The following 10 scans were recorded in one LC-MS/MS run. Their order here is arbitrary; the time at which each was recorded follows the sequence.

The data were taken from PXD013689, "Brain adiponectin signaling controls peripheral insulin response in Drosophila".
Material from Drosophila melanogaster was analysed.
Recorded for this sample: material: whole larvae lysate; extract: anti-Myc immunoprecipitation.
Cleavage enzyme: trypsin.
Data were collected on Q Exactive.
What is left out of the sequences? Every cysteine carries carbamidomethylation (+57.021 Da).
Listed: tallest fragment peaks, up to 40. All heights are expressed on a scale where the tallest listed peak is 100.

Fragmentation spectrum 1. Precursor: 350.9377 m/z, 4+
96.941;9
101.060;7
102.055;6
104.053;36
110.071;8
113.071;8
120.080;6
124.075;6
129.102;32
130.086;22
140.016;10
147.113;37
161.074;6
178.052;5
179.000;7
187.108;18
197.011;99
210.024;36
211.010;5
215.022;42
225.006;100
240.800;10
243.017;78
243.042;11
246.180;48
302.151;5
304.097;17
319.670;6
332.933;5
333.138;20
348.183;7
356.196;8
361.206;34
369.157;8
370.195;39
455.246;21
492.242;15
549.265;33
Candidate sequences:
1. KRHESTLGMDVK (almost certain, 99%)
Ions assigned:
96.941;9 (unassigned)
101.060;7 (unassigned)
102.055;6 (imm E)
104.053;36 (imm M)
110.071;8 (imm H)
113.071;8 (unassigned)
120.080;6 (unassigned)
124.075;6 (unassigned)
129.102;32 (y1-H2O)
130.086;22 (y1-NH3)
140.016;10 (unassigned)
147.113;37 (y1)
161.074;6 (unassigned)
178.052;5 (unassigned)
179.000;7 (unassigned)
187.108;18 (unassigned)
197.011;99 (unassigned)
210.024;36 (unassigned)
211.010;5 (unassigned)
215.022;42 (unassigned)
225.006;100 (unassigned)
240.800;10 (unassigned)
243.017;78 (unassigned)
243.042;11 (unassigned)
246.180;48 (y2)
302.151;5 (internal-LGM)
304.097;17 (unassigned)
319.670;6 (b5 2+)
332.933;5 (unassigned)
333.138;20 (unassigned)
348.183;7 (unassigned)
356.196;8 (unassigned)
361.206;34 (y3)
369.157;8 (unassigned)
370.195;39 (b6 2+)
455.246;21 (b8 2+)
492.242;15 (y4)
549.265;33 (y5)
RT (min): 110.6

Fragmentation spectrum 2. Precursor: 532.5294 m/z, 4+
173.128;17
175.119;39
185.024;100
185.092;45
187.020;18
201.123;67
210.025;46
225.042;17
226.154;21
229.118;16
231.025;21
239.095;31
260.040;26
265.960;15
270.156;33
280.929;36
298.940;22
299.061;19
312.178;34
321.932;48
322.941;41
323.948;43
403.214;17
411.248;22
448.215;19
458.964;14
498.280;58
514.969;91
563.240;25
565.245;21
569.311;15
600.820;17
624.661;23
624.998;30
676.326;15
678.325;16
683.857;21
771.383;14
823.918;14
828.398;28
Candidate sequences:
1. [Acetyl]-AAAPKDIEKPHVGDSASVHR (almost certain, 99%)
Ions assigned:
173.128;17 (unassigned)
175.119;39 (y1)
185.024;100 (unassigned)
185.092;45 (b2)
187.020;18 (unassigned)
201.123;67 (unassigned)
210.025;46 (unassigned)
225.042;17 (unassigned)
226.154;21 (unassigned)
229.118;16 (unassigned)
231.025;21 (unassigned)
239.095;31 (unassigned)
260.040;26 (unassigned)
265.960;15 (unassigned)
270.156;33 (unassigned)
280.929;36 (unassigned)
298.940;22 (unassigned)
299.061;19 (unassigned)
312.178;34 (y2)
321.932;48 (unassigned)
322.941;41 (unassigned)
323.948;43 (unassigned)
403.214;17 (unassigned)
411.248;22 (y3)
448.215;19 (unassigned)
458.964;14 (unassigned)
498.280;58 (y4)
514.969;91 (unassigned)
563.240;25 (unassigned)
565.245;21 (unassigned)
569.311;15 (y5)
600.820;17 (b11 2+)
624.661;23 (y17 3+)
624.998;30 (y17 3+ isotope)
676.326;15 (unassigned)
678.325;16 (unassigned)
683.857;21 (unassigned)
771.383;14 (y7)
823.918;14 (y15 2+)
828.398;28 (y8)
RT (min): 74.5

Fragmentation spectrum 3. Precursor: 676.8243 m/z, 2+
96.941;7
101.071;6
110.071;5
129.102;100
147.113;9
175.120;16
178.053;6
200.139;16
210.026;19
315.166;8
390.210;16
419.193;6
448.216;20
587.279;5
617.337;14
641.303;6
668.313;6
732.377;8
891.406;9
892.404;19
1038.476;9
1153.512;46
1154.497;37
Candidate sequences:
1. AKDFCNNISQR (almost certain, 99%)
Ions assigned:
96.941;7 (unassigned)
101.071;6 (imm Q)
110.071;5 (unassigned)
129.102;100 (unassigned)
147.113;9 (unassigned)
175.120;16 (y1)
178.053;6 (unassigned)
200.139;16 (b2)
210.026;19 (unassigned)
315.166;8 (b3)
390.210;16 (y3)
419.193;6 (unassigned)
448.216;20 (unassigned)
587.279;5 (unassigned)
617.337;14 (y5)
641.303;6 (y10 2+)
668.313;6 (parent-NH3 2+)
732.377;8 (unassigned)
891.406;9 (y7)
892.404;19 (unassigned)
1038.476;9 (y8)
1153.512;46 (y9)
1154.497;37 (unassigned)
RT (min): 46.6

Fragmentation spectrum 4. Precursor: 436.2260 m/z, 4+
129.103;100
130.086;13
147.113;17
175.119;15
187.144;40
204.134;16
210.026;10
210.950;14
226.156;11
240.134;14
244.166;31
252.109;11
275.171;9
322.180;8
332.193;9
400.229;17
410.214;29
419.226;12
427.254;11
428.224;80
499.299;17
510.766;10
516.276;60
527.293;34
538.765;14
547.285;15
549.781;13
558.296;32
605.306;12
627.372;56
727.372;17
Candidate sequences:
1. RPSSVAEKENQPSGAGK (almost certain, 99%)
Ions assigned:
129.103;100 (y1-H2O)
130.086;13 (y1-NH3)
147.113;17 (y1)
175.119;15 (unassigned)
187.144;40 (unassigned)
204.134;16 (y2)
210.026;10 (unassigned)
210.950;14 (unassigned)
226.156;11 (unassigned)
240.134;14 (unassigned)
244.166;31 (unassigned)
252.109;11 (unassigned)
275.171;9 (y3)
322.180;8 (unassigned)
332.193;9 (y4)
400.229;17 (a4)
410.214;29 (b4-H2O)
419.226;12 (y5)
427.254;11 (unassigned)
428.224;80 (b4)
499.299;17 (a5)
510.766;10 (unassigned)
516.276;60 (y6)
527.293;34 (b5)
538.765;14 (unassigned)
547.285;15 (unassigned)
549.781;13 (b10 2+)
558.296;32 (unassigned)
605.306;12 (unassigned)
627.372;56 (unassigned)
727.372;17 (b7)
RT (min): 27.8

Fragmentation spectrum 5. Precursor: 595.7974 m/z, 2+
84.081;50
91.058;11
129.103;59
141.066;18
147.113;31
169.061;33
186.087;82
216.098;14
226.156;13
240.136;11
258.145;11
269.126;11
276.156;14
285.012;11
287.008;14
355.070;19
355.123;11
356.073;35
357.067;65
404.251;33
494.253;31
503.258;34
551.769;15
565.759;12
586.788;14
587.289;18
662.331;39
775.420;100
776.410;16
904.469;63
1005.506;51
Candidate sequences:
1. ANTELEEKEK (almost certain, 99%)
Ions assigned:
84.081;50 (imm K-NH3)
91.058;11 (unassigned)
129.103;59 (y1-H2O)
141.066;18 (unassigned)
147.113;31 (y1)
169.061;33 (b2-NH3)
186.087;82 (b2)
216.098;14 (internal-NT)
226.156;13 (unassigned)
240.136;11 (unassigned)
258.145;11 (y2-H2O)
269.126;11 (b3-H2O)
276.156;14 (y2)
285.012;11 (unassigned)
287.008;14 (unassigned)
355.070;19 (unassigned)
355.123;11 (unassigned)
356.073;35 (unassigned)
357.067;65 (unassigned)
404.251;33 (y3)
494.253;31 (y8-H2O 2+)
503.258;34 (y8 2+)
551.769;15 (y9-NH3 2+)
565.759;12 (unassigned)
586.788;14 (parent-H2O 2+)
587.289;18 (parent-NH3 2+)
662.331;39 (y5)
775.420;100 (y6)
776.410;16 (unassigned)
904.469;63 (y7)
1005.506;51 (y8)
RT (min): 21.3

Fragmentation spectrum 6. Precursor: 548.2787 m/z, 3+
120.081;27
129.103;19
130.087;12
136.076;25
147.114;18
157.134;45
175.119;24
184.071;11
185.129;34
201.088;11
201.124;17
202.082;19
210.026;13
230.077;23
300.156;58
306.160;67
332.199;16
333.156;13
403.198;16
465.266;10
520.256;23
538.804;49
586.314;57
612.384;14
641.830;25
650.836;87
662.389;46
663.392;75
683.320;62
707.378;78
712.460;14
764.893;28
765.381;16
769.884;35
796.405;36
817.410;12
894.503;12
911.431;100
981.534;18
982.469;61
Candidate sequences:
1. NDLENQLRDIQER (almost certain, 99%)
Ions assigned:
120.081;27 (unassigned)
129.103;19 (unassigned)
130.087;12 (unassigned)
136.076;25 (unassigned)
147.114;18 (unassigned)
157.134;45 (unassigned)
175.119;24 (y1)
184.071;11 (unassigned)
185.129;34 (unassigned)
201.088;11 (unassigned)
201.124;17 (unassigned)
202.082;19 (a2)
210.026;13 (unassigned)
230.077;23 (b2)
300.156;58 (unassigned)
306.160;67 (unassigned)
332.199;16 (unassigned)
333.156;13 (unassigned)
403.198;16 (unassigned)
465.266;10 (y7 2+)
520.256;23 (unassigned)
538.804;49 (unassigned)
586.314;57 (y9 2+)
612.384;14 (unassigned)
641.830;25 (y10-H2O 2+)
650.836;87 (y10 2+)
662.389;46 (unassigned)
663.392;75 (unassigned)
683.320;62 (unassigned)
707.378;78 (y11 2+)
712.460;14 (unassigned)
764.893;28 (y12 2+)
765.381;16 (unassigned)
769.884;35 (unassigned)
796.405;36 (unassigned)
817.410;12 (unassigned)
894.503;12 (unassigned)
911.431;100 (unassigned)
981.534;18 (unassigned)
982.469;61 (unassigned)
RT (min): 100.2

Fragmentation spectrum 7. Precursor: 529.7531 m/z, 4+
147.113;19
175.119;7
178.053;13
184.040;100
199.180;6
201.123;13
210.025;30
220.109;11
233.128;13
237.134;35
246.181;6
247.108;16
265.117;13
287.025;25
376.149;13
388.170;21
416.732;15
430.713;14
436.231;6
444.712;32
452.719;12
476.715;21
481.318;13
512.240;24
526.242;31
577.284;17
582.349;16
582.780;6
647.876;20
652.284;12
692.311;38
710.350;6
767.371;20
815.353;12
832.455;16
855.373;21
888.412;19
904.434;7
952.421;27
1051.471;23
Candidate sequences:
1. VHPSHGCLYIPYDSDEVK (almost certain, 99%)
Ions assigned:
147.113;19 (y1)
175.119;7 (unassigned)
178.053;13 (unassigned)
184.040;100 (unassigned)
199.180;6 (unassigned)
201.123;13 (unassigned)
210.025;30 (unassigned)
220.109;11 (unassigned)
233.128;13 (unassigned)
237.134;35 (b2)
246.181;6 (y2)
247.108;16 (unassigned)
265.117;13 (unassigned)
287.025;25 (unassigned)
376.149;13 (internal-PYD)
388.170;21 (b7 2+)
416.732;15 (unassigned)
430.713;14 (unassigned)
436.231;6 (unassigned)
444.712;32 (b8 2+)
452.719;12 (unassigned)
476.715;21 (y8 2+)
481.318;13 (unassigned)
512.240;24 (unassigned)
526.242;31 (b9 2+)
577.284;17 (y5)
582.349;16 (unassigned)
582.780;6 (b10 2+)
647.876;20 (unassigned)
652.284;12 (internal-PSHGCL)
692.311;38 (y6)
710.350;6 (unassigned)
767.371;20 (unassigned)
815.353;12 (unassigned)
832.455;16 (unassigned)
855.373;21 (y7)
888.412;19 (b8)
904.434;7 (unassigned)
952.421;27 (y8)
1051.471;23 (b9)
RT (min): 108.8

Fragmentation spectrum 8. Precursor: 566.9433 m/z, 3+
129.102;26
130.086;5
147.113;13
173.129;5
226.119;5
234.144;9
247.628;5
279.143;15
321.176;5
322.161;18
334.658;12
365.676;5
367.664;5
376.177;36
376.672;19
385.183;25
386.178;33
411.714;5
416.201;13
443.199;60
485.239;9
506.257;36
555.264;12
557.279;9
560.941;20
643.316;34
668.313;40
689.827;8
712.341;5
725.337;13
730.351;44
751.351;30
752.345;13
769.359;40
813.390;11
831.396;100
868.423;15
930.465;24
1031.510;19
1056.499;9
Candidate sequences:
1. RNDGPQTVTSHGQSSK (almost certain, 99%)
Ions assigned:
129.102;26 (y1-H2O)
130.086;5 (y1-NH3)
147.113;13 (y1)
173.129;5 (unassigned)
226.119;5 (internal-PQ)
234.144;9 (y2)
247.628;5 (unassigned)
279.143;15 (unassigned)
321.176;5 (y3)
322.161;18 (y6 2+)
334.658;12 (b6 2+)
365.676;5 (y7 2+)
367.664;5 (unassigned)
376.177;36 (b7-H2O 2+)
376.672;19 (b7-NH3 2+)
385.183;25 (b7 2+)
386.178;33 (b3)
411.714;5 (unassigned)
416.201;13 (y8 2+)
443.199;60 (b4)
485.239;9 (b9 2+)
506.257;36 (y5)
555.264;12 (unassigned)
557.279;9 (unassigned)
560.941;20 (parent-H2O 3+)
643.316;34 (y6)
668.313;40 (b6)
689.827;8 (b13 2+)
712.341;5 (y7-H2O)
725.337;13 (unassigned)
730.351;44 (y7)
751.351;30 (b7-H2O)
752.345;13 (unassigned)
769.359;40 (b7)
813.390;11 (y8-H2O)
831.396;100 (y8)
868.423;15 (b8)
930.465;24 (y9)
1031.510;19 (y10)
1056.499;9 (b10)
RT (min): 27.8

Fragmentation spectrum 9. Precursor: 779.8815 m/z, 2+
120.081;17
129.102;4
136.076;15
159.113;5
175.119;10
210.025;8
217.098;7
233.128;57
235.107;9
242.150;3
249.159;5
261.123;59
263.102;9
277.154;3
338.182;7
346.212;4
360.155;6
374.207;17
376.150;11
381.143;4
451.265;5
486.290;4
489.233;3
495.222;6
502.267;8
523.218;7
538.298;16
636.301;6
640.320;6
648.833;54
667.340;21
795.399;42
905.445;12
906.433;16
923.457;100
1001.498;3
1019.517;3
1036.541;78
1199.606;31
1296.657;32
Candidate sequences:
1. FDPYIQQESLYR (almost certain, 99%)
Ions assigned:
120.081;17 (imm F)
129.102;4 (unassigned)
136.076;15 (imm Y)
159.113;5 (unassigned)
175.119;10 (y1)
210.025;8 (unassigned)
217.098;7 (unassigned)
233.128;57 (internal-PY-CO)
235.107;9 (a2)
242.150;3 (internal-IQ)
249.159;5 (internal-YI-CO)
261.123;59 (internal-PY)
263.102;9 (b2)
277.154;3 (internal-YI)
338.182;7 (y2)
346.212;4 (unassigned)
360.155;6 (b3)
374.207;17 (internal-PYI)
376.150;11 (internal-DPY)
381.143;4 (unassigned)
451.265;5 (y3)
486.290;4 (unassigned)
489.233;3 (internal-DPYI)
495.222;6 (a4)
502.267;8 (internal-PYIQ)
523.218;7 (b4)
538.298;16 (y4)
636.301;6 (b5)
640.320;6 (y10-NH3 2+)
648.833;54 (y10 2+)
667.340;21 (y5)
795.399;42 (y6)
905.445;12 (y7-H2O)
906.433;16 (y7-NH3)
923.457;100 (y7)
1001.498;3 (unassigned)
1019.517;3 (y8-NH3)
1036.541;78 (y8)
1199.606;31 (y9)
1296.657;32 (y10)
RT (min): 108.2

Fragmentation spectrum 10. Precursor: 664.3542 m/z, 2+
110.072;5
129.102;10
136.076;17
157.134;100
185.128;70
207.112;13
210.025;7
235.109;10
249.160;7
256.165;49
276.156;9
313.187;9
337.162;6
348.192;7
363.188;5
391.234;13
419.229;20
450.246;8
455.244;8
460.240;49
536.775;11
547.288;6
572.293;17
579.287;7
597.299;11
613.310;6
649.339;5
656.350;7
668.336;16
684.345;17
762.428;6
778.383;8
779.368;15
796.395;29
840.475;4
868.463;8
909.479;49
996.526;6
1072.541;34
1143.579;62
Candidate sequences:
1. AIAYIQAHPSKE (almost certain, 99%)
Ions assigned:
110.072;5 (imm H)
129.102;10 (unassigned)
136.076;17 (imm Y)
157.134;100 (a2)
185.128;70 (b2)
207.112;13 (internal-AY-CO)
210.025;7 (unassigned)
235.109;10 (internal-AY)
249.160;7 (unassigned)
256.165;49 (b3)
276.156;9 (y2)
313.187;9 (internal-IQA)
337.162;6 (internal-QAH)
348.192;7 (internal-IAY)
363.188;5 (y3)
391.234;13 (a4)
419.229;20 (b4)
450.246;8 (internal-IQAH)
455.244;8 (y8 2+)
460.240;49 (y4)
536.775;11 (y9 2+)
547.288;6 (unassigned)
572.293;17 (y10 2+)
579.287;7 (y5-H2O)
597.299;11 (y5)
613.310;6 (unassigned)
649.339;5 (unassigned)
656.350;7 (unassigned)
668.336;16 (y6)
684.345;17 (unassigned)
762.428;6 (unassigned)
778.383;8 (y7-H2O)
779.368;15 (y7-NH3)
796.395;29 (y7)
840.475;4 (a8)
868.463;8 (b8)
909.479;49 (y8)
996.526;6 (unassigned)
1072.541;34 (y9)
1143.579;62 (y10)
RT (min): 56.8